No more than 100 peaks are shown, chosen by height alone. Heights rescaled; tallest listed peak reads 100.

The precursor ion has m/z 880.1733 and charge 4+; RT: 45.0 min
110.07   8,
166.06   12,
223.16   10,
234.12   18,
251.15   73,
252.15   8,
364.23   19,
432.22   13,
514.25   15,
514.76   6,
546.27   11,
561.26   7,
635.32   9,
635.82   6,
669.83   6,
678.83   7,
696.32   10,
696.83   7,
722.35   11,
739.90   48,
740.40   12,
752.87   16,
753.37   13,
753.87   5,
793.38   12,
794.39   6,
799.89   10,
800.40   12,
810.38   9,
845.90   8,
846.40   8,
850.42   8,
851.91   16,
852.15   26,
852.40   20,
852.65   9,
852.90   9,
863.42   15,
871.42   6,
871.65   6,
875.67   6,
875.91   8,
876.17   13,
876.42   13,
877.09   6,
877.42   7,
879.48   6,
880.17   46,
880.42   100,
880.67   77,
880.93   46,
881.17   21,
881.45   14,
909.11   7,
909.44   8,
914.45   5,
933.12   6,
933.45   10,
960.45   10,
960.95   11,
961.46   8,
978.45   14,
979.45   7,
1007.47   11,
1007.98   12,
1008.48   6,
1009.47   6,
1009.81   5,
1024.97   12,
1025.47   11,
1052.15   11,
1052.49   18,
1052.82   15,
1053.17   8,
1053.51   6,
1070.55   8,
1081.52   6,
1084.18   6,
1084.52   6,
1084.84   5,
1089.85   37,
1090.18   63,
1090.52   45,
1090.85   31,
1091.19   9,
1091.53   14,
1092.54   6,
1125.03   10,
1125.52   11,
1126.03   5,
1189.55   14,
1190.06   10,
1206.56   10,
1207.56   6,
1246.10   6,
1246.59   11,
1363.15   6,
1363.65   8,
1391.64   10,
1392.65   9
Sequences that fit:
#1 LHLENDAPHLESLETQADLGQDLDSSKEQER (confidence 99%)
Molecular formula: C146H233N43O58; Error: +1.0 ppm; Matched intensity: 76%; Bonds covered: 21 of 30; Organism: Homo sapiens; Residues the ladder does not order: L1-H2, E4-D6, P8-H9, G20-Q21, S25-K27, Q29-R31
Marked peaks: 880.42 precursor++++ M+1, 880.67 precursor++++ M+2, 251.15 b2, 1090.18 y29+++ M+1, 880.93 precursor++++ M+3, 880.17 precursor++++, 1090.52 y29+++ M+2, 1089.85 y29+++, 1090.85 y29+++ M+3, 364.23 b3, 1052.49 y28+++ M+1, 752.87 y13++, 514.25 b9++, 1052.82 y28+++ M+2, 863.42 y7, 978.45 y8, 1189.55 y21++, 753.37 y13++ M+1, 432.22 y3, 800.40 b14++ M+1, 1007.98 b18++ M+1, 1024.97 y18++, 793.38 b7, 1125.52 y20++ M+1, 1052.15 y28+++, 1025.47 y18++ M+1, 722.35 b6, 1007.47 b18++, 546.27 y9++, 1246.59 y22++ M+1, 960.95 y17++ M+1, 960.45 y17++, 1206.56 y10, 696.32 y12++, 1190.06 y21++ M+1, 223.16 a2, 1125.03 y20++, 799.89 b14++, 1391.64 y12, 635.32 b11++, 1392.65 y12 M+1, 810.38 y14++, 1363.65 y24++ M+1, 961.46 y17++ M+2, 909.44 y24+++ M+1, 110.07 imm H, 875.91 precursor-NH3++++, 252.15 b2 M+1, 845.90 y15++, 846.40 y15++ M+1, 1053.17 y28+++ M+3, 850.42 b15++, 696.83 y12++ M+1, 561.26 y4, 979.45 y8 M+1, 678.83 b12++, 909.11 y24+++, 1207.56 y10 M+1, 635.82 b11++ M+1, 514.76 b9++ M+1, 1081.52 y19++, 1363.15 y24++, 1008.48 b18++ M+2, 794.39 b7 M+1, 669.83 b12-H2O++, 875.67 precursor-H2O++++, 1246.10 y22++, 1126.03 y20++ M+2, 753.87 y13++ M+2, 914.45 b16++

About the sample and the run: In terms of species, the sample is from Homo sapiens. The fragments were produced by HCD.